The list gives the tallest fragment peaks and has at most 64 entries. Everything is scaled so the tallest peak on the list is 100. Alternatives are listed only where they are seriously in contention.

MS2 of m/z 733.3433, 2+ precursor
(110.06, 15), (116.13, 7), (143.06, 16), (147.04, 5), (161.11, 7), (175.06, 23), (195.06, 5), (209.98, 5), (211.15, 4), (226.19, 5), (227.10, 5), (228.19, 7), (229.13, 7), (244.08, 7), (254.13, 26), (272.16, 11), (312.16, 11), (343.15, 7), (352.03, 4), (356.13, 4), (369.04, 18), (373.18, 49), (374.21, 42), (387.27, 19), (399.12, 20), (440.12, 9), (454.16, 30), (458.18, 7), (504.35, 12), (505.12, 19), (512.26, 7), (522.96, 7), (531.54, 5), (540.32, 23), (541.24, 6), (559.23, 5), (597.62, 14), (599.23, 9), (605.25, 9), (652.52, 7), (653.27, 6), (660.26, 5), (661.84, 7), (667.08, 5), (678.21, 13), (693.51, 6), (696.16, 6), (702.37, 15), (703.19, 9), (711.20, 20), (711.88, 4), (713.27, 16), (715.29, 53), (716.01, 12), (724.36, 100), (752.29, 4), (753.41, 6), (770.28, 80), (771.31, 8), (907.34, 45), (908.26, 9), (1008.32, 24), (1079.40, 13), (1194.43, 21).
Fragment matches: 110.06 [imm(H)], 175.06 [y1], 244.08 [a2], 254.13 [b2-H2O], 272.16 [b2], 312.16 [y2], 369.04 [b3-H2O], 399.12 [y3], 440.12 [b4-H2O], 454.16 [y8^2+], 458.18 [b4], 505.12 [y9^2+], 512.26 [y4], 540.32 [y10^2+], 559.23 [b5], 597.62 [y11^2+], 599.23 [y5], 661.84 [y12^2+], 678.21 [b6-H2O], 696.16 [b6], 713.27 [y6], 724.36 [p-H2O^2+], 752.29 [y7-H2O], 770.28 [y7], 771.31 [y7 isotope], 907.34 [y8], 908.26 [y8 isotope], 1008.32 [y9], 1079.40 [y10], 1194.43 [y11]
First choice: [Acetyl]-TQDATHGNSLSHR
Confidence: probable
Modifications: acetylation on the N-terminus
Chemical formula: C58H92N22O23
Calculated mass: 1464.6706 Da
Precursor mass error: +1.0 ppm
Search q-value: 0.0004
Residues whose order the peaks leave open: none

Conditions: Sample source (organism): Salmonella phage SPN3US. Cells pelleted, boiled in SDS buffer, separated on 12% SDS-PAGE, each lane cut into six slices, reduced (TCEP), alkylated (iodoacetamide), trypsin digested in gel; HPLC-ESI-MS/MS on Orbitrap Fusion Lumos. Experimental condition: material: cells; medium: M9CA medium with glucose. The protease here was trypsin. Instrument used: Orbitrap Fusion Lumos. Fragment tolerance: 0.5 m/z.